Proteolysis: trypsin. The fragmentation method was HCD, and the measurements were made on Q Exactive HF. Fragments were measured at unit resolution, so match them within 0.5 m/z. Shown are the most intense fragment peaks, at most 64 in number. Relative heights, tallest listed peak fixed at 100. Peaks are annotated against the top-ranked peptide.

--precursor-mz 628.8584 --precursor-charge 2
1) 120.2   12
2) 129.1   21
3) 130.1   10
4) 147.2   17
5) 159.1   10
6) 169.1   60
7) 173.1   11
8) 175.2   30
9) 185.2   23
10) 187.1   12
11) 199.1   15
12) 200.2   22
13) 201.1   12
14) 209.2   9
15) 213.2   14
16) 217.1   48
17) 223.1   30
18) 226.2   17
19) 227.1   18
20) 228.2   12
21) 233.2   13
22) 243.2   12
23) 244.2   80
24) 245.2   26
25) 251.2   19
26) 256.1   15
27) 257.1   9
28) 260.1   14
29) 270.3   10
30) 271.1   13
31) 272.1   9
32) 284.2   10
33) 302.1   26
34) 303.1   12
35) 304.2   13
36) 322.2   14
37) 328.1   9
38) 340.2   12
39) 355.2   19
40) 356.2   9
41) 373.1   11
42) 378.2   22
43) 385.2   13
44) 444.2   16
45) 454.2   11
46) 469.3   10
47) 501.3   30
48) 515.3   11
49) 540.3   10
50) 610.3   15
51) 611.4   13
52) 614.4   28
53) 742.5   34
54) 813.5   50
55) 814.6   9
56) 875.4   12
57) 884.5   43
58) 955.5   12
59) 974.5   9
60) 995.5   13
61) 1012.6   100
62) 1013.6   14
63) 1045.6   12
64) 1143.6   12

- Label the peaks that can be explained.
  175.2 [y_1 +R], 501.3 [y_5], 614.4 [y_6 +L], 742.5 [y_7 +Q], 813.5 [y_8 +A], 884.5 [y_9 +A], 955.5 [y_10 +A], 1012.6 [y_11 +G], 1143.6 [y_12 +M], 245.2 [b_2 +LM], 302.1 [b_3 +G], 373.1 [b_4 +A], 444.2 [b_5 +A], 515.3 [b_6 +A], 256.1 [y_2-H2O], 227.1 [b_2-H2O], 284.2 [b_3-H2O], 355.2 [b_4-H2O], 217.1 [a_2], 814.6 [y_8 M+1], 1013.6 [y_11 M+1]

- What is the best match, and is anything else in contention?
  LMGAAAQLGGIVR (confident)

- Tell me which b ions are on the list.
  b2, b3, b4, b5 and b6.

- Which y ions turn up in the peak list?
  y1, y5, y6, y7, y8, y9, y10, y11 and y12.